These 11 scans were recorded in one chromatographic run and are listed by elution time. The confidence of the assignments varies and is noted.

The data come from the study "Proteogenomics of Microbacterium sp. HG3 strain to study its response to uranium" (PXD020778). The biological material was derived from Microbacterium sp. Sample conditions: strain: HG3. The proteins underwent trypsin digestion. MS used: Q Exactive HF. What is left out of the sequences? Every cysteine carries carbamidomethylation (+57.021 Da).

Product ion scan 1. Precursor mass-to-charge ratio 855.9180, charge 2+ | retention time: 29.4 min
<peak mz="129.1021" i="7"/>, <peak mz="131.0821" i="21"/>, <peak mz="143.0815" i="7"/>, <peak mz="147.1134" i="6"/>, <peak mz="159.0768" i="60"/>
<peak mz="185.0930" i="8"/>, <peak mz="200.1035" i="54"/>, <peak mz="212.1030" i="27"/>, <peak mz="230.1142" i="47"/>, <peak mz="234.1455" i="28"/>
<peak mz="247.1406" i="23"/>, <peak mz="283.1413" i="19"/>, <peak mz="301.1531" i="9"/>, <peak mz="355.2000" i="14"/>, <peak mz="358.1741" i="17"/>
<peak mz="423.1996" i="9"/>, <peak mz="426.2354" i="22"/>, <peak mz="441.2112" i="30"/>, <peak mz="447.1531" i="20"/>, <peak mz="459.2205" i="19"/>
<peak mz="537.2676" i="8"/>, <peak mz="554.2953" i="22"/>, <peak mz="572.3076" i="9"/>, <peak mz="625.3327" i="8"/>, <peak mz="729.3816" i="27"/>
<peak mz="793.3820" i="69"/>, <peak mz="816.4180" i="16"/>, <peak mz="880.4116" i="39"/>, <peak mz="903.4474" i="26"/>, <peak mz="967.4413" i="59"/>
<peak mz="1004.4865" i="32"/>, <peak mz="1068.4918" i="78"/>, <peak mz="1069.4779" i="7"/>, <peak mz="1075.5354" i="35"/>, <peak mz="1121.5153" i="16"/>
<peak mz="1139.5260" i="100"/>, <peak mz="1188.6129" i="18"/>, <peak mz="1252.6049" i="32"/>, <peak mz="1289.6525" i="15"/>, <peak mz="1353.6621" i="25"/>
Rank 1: SAAQTLATSSPSM(+15.99)DISK
Confidence: high
Precursor mass error: +4.2 ppm
Explained peaks: 129.1021 = y1-H2O | 131.0821 = a2 | 143.0815 = internal AA | 147.1134 = y1 | 159.0768 = b2 | 185.0930 = internal SP | 200.1035 = internal AQ | 212.1030 = b3-H2O | 230.1142 = b3 | 234.1455 = y2 | 283.1413 = internal AQT-H2O | 301.1531 = internal AQT | 358.1741 = b4 | 441.2112 = b5-H2O | 447.1531 = internal PSM(+15.99)D | 459.2205 = b5 | 554.2953 = b6-H2O | 572.3076 = b6 | 625.3327 = b7-H2O | 729.3816 = y7-CH4SO | 793.3820 = y7 | 816.4180 = y8-CH4SO | 880.4116 = y8 | 903.4474 = y9-CH4SO | 967.4413 = y9 | 1004.4865 = y10-CH4SO | 1068.4918 = y10 | 1075.5354 = y11-CH4SO | 1121.5153 = y11-H2O | 1139.5260 = y11 | 1188.6129 = y12-CH4SO | 1252.6049 = y12 | 1353.6621 = y13

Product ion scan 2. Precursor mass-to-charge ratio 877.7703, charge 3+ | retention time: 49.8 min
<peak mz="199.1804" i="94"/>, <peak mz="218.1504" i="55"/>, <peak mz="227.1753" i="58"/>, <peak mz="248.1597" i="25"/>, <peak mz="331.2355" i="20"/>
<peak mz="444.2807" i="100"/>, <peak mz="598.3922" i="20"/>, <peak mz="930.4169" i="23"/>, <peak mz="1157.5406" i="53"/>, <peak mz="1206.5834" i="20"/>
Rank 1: LITAYHEGGHALAAAAM(+15.99)NYTDPVTK
Confidence: low
Explained peaks: 199.1804 = a2 | 227.1753 = b2 | 248.1597 = y2 | 444.2807 = y4

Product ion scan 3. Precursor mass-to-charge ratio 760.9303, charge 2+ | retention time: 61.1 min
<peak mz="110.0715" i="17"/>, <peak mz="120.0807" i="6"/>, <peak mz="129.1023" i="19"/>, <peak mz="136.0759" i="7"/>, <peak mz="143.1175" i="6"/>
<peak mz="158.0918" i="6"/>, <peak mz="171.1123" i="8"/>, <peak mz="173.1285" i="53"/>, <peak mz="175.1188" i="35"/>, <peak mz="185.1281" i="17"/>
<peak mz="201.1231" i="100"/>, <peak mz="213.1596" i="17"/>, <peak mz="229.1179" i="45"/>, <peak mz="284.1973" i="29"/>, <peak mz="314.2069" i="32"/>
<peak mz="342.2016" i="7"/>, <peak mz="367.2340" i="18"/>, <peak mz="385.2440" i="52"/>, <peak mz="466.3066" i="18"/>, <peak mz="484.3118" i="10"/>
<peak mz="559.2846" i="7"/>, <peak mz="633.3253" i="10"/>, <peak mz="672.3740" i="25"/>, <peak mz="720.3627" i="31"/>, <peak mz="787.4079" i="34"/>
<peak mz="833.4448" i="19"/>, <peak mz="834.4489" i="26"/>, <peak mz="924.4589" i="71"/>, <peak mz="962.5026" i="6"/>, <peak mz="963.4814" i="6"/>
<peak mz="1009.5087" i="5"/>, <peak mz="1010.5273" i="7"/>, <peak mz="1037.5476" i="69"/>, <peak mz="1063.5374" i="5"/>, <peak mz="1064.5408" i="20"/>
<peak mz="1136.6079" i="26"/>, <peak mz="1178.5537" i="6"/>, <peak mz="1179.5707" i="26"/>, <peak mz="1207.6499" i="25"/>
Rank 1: TVIAVLHDLNQAAR
Confidence: high
Precursor mass error: -0.7 ppm
Explained peaks: 110.0715 = Imm-H | 143.1175 = internal AV-CO | 158.0918 = y1-NH3 | 171.1123 = internal AV | 173.1285 = a2 | 175.1188 = y1 | 185.1281 = internal IA | 201.1231 = b2 | 213.1596 = internal VI | 229.1179 = internal DL | 284.1973 = internal VIA | 314.2069 = b3 | 367.2340 = b4-H2O | 385.2440 = b4 | 466.3066 = b5-H2O | 484.3118 = b5 | 672.3740 = y6 | 787.4079 = y7 | 924.4589 = y8 | 1037.5476 = y9 | 1136.6079 = y10 | 1207.6499 = y11

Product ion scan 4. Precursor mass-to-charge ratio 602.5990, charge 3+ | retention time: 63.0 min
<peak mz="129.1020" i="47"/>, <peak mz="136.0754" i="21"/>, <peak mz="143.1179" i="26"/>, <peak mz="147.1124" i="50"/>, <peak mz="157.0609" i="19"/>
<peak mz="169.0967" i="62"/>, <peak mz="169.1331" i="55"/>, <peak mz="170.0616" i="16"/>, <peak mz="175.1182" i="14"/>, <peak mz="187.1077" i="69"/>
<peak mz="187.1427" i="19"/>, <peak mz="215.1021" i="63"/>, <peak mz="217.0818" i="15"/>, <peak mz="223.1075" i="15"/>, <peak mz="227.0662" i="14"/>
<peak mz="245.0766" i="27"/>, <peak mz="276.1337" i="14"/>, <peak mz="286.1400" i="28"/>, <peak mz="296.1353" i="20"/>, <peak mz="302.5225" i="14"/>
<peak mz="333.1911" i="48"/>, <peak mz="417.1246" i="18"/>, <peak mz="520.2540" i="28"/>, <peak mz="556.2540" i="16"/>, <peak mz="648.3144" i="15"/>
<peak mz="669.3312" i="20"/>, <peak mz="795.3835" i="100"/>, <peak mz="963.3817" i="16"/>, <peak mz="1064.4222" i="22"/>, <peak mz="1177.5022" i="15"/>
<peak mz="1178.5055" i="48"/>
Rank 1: VDEDGILTCSMHDWK
Confidence: fairly high
Precursor mass error: -0.5 ppm
Explained peaks: 129.1020 = y1-H2O | 147.1124 = y1 | 187.1077 = a2 | 215.1021 = b2 | 286.1400 = internal DGI | 333.1911 = y2 | 417.1246 = internal DEDG | 963.3817 = y7 | 1064.4222 = y8 | 1177.5022 = y9
Probable second peptide in the scan: TGHM(+15.99)ILQTLFQNCVK (3+, m/z 602.64): 296.1353 = b3 | 520.2540 = y4 | 556.2540 = b5 | 648.3144 = y5 | 795.3835 = y6

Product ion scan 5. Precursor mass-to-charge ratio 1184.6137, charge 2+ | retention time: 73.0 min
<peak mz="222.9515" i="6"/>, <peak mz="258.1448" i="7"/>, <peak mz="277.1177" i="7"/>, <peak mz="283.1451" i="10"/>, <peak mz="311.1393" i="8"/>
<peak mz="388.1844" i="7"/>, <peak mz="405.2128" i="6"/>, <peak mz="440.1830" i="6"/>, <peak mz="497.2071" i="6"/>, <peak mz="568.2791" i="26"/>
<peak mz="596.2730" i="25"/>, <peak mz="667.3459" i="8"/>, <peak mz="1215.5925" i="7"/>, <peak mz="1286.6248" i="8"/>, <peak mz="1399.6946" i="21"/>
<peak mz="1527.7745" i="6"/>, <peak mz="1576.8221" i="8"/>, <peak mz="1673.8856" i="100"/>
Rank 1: YFEGVVPPAAEYTEKDLAIQK
Confidence: fairly high
Precursor mass error: +5.5 ppm; Protein: Methionine--tRNA ligase (metG, A0AAJ5V8S7); Position in protein: 375-395
Explained peaks: 258.1448 = y2-NH3 | 277.1177 = internal FE | 283.1451 = a2 | 311.1393 = b2 | 440.1830 = b3 | 497.2071 = b4 | 568.2791 = a5 | 596.2730 = b5 | 1576.8221 = y14 | 1673.8856 = y15

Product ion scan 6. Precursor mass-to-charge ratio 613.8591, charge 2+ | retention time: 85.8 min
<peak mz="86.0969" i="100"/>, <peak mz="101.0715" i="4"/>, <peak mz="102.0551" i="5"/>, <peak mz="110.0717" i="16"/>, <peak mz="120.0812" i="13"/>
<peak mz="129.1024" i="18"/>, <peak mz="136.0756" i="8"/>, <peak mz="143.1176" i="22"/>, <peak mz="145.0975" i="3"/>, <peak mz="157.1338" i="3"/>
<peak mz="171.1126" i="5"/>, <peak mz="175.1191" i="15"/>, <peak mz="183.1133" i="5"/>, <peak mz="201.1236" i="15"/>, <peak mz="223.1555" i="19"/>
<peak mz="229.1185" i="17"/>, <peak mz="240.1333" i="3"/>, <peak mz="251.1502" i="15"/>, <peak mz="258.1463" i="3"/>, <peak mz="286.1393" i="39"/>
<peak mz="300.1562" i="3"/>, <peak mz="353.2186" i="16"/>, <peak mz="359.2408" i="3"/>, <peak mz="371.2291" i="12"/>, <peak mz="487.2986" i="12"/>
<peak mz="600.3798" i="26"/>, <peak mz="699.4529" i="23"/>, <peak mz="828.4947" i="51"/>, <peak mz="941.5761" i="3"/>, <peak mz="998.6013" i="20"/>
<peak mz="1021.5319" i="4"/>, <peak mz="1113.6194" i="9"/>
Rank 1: LDGIEVIQALR
Confidence: high
Precursor mass error: +0.5 ppm
Explained peaks: 86.0969 = Imm-L/I | 101.0715 = Imm-Q | 102.0551 = Imm-E | 143.1176 = internal GI-CO | 171.1126 = internal GI | 175.1191 = y1 | 201.1236 = a2 | 229.1185 = b2 | 258.1463 = a3 | 286.1393 = b3 | 300.1562 = internal GIE | 359.2408 = y3 | 487.2986 = y4 | 600.3798 = y5 | 699.4529 = y6 | 828.4947 = y7 | 941.5761 = y8 | 998.6013 = y9 | 1113.6194 = y10

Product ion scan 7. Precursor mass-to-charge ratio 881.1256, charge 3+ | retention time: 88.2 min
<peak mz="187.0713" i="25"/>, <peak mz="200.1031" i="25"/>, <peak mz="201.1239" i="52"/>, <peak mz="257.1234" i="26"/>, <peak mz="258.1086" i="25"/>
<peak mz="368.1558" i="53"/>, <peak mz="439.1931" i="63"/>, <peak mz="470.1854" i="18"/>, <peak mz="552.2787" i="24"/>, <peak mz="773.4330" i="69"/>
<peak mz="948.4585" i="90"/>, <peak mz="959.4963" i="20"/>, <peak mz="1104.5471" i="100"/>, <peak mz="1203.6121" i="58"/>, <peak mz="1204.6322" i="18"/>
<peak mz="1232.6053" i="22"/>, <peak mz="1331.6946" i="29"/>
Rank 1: EGAQALIDAGVDAVKVGVGPGSICTTR
Confidence: low
Explained peaks: 187.0713 = b2 | 200.1031 = internal AQ | 201.1239 = internal SI | 257.1234 = internal GAQ | 258.1086 = b3 | 368.1558 = b4-H2O | 439.1931 = b5-H2O | 552.2787 = b6-H2O | 948.4585 = y9 | 1104.5471 = y11 | 1203.6121 = y12

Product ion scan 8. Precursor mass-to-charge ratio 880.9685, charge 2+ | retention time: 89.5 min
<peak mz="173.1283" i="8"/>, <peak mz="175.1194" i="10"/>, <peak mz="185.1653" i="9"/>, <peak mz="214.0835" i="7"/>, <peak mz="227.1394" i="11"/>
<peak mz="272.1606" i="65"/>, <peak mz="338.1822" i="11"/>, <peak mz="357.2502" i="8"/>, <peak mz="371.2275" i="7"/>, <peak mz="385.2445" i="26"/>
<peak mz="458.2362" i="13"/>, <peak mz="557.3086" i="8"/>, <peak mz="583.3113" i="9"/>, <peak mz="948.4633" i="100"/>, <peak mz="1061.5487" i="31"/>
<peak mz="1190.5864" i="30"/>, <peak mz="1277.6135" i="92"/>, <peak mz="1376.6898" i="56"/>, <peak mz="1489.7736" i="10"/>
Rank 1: TGIIVSELPYMVGPER
Confidence: high
Precursor mass error: +2.6 ppm
Explained peaks: 175.1194 = y1 | 272.1606 = b3 | 357.2502 = a4 | 385.2445 = b4 | 458.2362 = y4 | 557.3086 = y5 | 948.4633 = y8 | 1061.5487 = y9 | 1190.5864 = y10 | 1277.6135 = y11 | 1376.6898 = y12 | 1489.7736 = y13

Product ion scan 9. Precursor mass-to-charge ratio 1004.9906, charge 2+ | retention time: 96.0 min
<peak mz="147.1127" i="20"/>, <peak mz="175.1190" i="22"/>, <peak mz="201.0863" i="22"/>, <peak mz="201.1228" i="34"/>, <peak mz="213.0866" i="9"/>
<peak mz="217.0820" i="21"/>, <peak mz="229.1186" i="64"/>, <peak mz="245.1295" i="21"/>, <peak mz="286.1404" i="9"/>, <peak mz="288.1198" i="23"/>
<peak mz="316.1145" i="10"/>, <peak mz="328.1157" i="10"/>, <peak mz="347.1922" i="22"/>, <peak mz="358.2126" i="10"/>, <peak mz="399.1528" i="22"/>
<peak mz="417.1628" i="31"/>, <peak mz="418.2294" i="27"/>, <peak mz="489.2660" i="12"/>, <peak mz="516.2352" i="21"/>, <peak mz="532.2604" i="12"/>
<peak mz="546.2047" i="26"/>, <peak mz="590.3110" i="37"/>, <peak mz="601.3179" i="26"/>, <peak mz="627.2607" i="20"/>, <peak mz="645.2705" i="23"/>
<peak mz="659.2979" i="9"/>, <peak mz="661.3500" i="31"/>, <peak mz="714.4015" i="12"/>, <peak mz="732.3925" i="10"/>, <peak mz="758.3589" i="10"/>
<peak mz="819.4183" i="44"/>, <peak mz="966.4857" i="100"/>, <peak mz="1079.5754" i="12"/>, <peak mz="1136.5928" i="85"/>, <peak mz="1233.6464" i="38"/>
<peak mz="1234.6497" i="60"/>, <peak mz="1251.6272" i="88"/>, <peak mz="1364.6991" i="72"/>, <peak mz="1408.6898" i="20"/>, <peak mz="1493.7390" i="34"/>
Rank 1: VETDAELDGIFSAATAAAEK
Confidence: high
Precursor mass error: +1.5 ppm
Explained peaks: 147.1127 = y1 | 201.0863 = internal AE | 201.1228 = a2 | 217.0820 = internal TD | 229.1186 = b2 | 286.1404 = internal LDG | 288.1198 = internal TDA | 316.1145 = internal DAE | 347.1922 = y3 | 417.1628 = internal ETDA | 418.2294 = y4 | 489.2660 = y5 | 516.2352 = b5 | 590.3110 = y6 | 627.2607 = b6-H2O | 645.2705 = b6 | 661.3500 = y7 | 732.3925 = y8 | 758.3589 = b7 | 819.4183 = y9 | 966.4857 = y10 | 1079.5754 = y11 | 1136.5928 = y12 | 1251.6272 = y13 | 1364.6991 = y14 | 1493.7390 = y15

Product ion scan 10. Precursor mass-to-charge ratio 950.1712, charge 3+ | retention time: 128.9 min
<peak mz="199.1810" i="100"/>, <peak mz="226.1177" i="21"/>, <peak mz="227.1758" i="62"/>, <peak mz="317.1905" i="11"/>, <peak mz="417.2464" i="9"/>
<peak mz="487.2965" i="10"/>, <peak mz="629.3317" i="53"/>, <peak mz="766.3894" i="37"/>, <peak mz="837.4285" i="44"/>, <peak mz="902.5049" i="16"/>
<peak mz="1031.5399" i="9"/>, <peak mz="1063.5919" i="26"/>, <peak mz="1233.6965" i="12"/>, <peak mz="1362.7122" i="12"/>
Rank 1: IINDPQTFVDETLEGILLAHPDELR
Confidence: fairly high
Precursor mass error: +9.2 ppm
Explained peaks: 199.1810 = a2 | 226.1177 = internal PQ | 227.1758 = b2 | 417.2464 = y3 | 629.3317 = y5 | 766.3894 = y6 | 837.4285 = y7 | 1063.5919 = y9 | 1233.6965 = y11

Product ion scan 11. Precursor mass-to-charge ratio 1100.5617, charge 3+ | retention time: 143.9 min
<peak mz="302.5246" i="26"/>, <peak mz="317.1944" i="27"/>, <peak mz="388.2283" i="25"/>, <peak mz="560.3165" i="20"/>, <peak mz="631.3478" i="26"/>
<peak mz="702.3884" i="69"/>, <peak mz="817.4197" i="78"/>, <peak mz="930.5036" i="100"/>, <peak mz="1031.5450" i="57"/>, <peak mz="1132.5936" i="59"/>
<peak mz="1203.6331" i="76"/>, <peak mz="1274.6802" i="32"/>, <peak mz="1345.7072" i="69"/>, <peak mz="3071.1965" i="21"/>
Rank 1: ALTGGLSSTATFTQFADATIAAATTLDAATAAAAR
Confidence: fairly high
Precursor mass error: -1.5 ppm
Explained peaks: 317.1944 = y3 | 388.2283 = y4 | 560.3165 = y6 | 631.3478 = y7 | 702.3884 = y8 | 817.4197 = y9 | 930.5036 = y10 | 1031.5450 = y11 | 1132.5936 = y12 | 1203.6331 = y13 | 1274.6802 = y14 | 1345.7072 = y15